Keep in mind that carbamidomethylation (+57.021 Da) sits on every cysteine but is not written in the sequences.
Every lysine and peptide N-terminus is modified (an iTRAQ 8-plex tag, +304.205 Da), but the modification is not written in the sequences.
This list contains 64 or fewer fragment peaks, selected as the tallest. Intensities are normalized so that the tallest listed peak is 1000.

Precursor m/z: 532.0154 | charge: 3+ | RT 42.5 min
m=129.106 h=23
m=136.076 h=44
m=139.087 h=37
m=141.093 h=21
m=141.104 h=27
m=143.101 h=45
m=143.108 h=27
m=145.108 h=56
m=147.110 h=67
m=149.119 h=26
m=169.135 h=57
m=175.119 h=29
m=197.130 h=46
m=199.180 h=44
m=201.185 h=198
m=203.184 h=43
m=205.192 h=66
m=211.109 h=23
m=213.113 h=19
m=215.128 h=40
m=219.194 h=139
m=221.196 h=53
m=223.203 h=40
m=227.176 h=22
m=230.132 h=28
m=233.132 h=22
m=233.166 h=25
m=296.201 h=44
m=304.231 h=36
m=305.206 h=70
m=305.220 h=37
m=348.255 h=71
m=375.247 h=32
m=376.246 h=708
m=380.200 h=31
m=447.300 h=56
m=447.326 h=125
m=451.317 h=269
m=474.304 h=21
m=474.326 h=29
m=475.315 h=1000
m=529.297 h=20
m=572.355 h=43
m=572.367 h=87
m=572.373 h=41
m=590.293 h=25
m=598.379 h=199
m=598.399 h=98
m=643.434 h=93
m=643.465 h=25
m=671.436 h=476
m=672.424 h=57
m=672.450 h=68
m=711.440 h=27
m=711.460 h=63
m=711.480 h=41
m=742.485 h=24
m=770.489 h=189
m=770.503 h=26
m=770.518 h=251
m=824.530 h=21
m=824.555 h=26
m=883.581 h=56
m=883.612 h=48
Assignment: AVPVVLLFK [0.99]
PTMs: only the fixed ones
Molecular formula: C64[13C]14H132N16[15N]2O16
Bonds covered: 8 of 8
Observed mass: 1593.024 Da
Stretches of unproven order: none
Annotation: b2 (475.315) | b1 (376.246) | b4 (671.436) | y1 (451.317) | y2 (598.379) | a2 (447.326) | a1 (348.255) | b6 (883.581) | int LL-CO (199.180) | y3 (711.480) | b3 (572.373) | b5 (770.503) | y4 (824.555) | int LL (227.176)

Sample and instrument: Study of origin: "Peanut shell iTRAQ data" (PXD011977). This sample is of Arachis hypogaea origin. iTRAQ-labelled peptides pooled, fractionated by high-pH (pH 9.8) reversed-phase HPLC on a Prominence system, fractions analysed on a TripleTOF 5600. The sample: run type: fraction series; material: shell; extract: high-pH reversed-phase peptide fraction; itraq channels: mixed treatment conditions. The peptides result from digestion with trypsin. The instrument used was TripleTOF 5600.